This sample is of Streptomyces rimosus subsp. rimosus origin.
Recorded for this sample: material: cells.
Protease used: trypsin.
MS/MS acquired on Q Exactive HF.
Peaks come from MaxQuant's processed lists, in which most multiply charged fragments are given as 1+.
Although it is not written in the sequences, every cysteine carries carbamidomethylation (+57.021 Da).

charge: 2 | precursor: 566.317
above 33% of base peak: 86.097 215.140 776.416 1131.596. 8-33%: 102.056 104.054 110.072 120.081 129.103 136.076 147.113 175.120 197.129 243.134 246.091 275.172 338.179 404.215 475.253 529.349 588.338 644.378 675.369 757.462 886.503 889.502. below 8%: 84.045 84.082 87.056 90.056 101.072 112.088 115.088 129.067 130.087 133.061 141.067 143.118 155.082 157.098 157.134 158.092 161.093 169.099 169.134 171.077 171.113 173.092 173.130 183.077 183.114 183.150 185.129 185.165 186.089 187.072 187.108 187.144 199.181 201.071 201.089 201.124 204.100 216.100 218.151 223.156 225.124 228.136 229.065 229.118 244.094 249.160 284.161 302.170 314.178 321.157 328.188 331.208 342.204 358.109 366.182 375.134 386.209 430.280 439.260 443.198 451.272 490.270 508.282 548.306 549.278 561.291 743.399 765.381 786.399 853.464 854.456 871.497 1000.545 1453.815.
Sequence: ELLTSIAEGAK
Confidence in the match: 99%
Could also be: none in contention
PTMs: none; Monoisotopic mass: 1130.6183 Da; Source protein: ATP synthase subunit alpha (atpA, A0ABY3Z0A8); Taxon: Streptomyces rimosus; Residues the ladder does not order: E1-L2
Fragment ions:
y1 +K: 147.113
y2 +A: 218.151
y3 +G: 275.172
y4 +E: 404.215
y5 +A: 475.253
y6 +I: 588.338
y7 +S: 675.369
y8 +T: 776.416
y9 +L: 889.502
b2 +EL: 243.134
y1-18: 129.103
y1-17: 130.087
y2-17: 201.124
y4-18: 386.209
y9-18: 871.497
b2-18: 225.124
b4-18: 439.260
a1: 102.056
a2: 215.140
internal GA-28: 101.072
internal GA: 129.067
internal IA-28: 157.134
internal AE-28: 173.092
internal AE-18: 183.077
internal IA: 185.129
internal EG: 187.072
internal AE: 201.089
internal LTS-18: 284.161
internal LTS: 302.170
Imm-E-18: 84.045
Imm-K-17: 84.082
Imm-L/I: 86.097